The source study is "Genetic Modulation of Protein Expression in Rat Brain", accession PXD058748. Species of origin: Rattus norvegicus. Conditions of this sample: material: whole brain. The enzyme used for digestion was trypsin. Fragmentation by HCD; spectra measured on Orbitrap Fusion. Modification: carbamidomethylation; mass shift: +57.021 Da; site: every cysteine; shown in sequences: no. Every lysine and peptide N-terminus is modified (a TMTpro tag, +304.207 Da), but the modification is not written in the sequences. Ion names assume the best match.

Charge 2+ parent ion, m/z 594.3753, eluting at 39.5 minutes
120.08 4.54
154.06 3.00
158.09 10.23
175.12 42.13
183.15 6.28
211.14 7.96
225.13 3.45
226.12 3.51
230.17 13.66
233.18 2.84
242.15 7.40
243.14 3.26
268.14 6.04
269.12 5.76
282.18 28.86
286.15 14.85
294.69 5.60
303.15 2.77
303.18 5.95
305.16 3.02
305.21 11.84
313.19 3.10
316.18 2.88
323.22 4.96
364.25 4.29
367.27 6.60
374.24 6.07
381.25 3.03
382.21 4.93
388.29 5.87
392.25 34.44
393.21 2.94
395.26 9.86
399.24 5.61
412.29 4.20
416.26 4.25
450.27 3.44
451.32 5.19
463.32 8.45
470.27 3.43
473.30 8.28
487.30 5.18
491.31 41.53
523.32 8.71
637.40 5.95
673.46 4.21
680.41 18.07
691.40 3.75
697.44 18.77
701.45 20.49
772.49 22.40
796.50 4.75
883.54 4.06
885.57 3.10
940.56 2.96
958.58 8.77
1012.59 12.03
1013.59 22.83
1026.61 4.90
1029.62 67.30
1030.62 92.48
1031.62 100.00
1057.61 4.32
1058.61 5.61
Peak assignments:
175.12	y1 +R
303.18	y2 +Q
416.26	y3 +L
487.30	y4 +A
697.44	y6 +PL
796.50	y7 +V
392.25	b1 +S
491.31	b2 +V
701.45	b4 +PL
772.49	b5 +A
885.57	b6 +L
158.09	y1-NH3
286.15	y2-NH3
399.24	y3-NH3
470.27	y4-NH3
680.41	y6-NH3
473.30	b2-H2O
364.25	a1
463.32	a2
673.46	a4
282.18	internal-PLA
313.19	internal-ALQ
381.25	internal-VPLA
395.26	internal-PLAL
523.32	internal-PLALQ
305.21	whole tag
Top hit: SVPLALQR, 0.99
Calculated mass: 1186.7358 Da | Precursor mass error: +0.2 ppm | Matched intensity: 43% | Protein: Ubiquitin carboxyl-terminal hydrolase 7 (Usp7, Q4VSI4)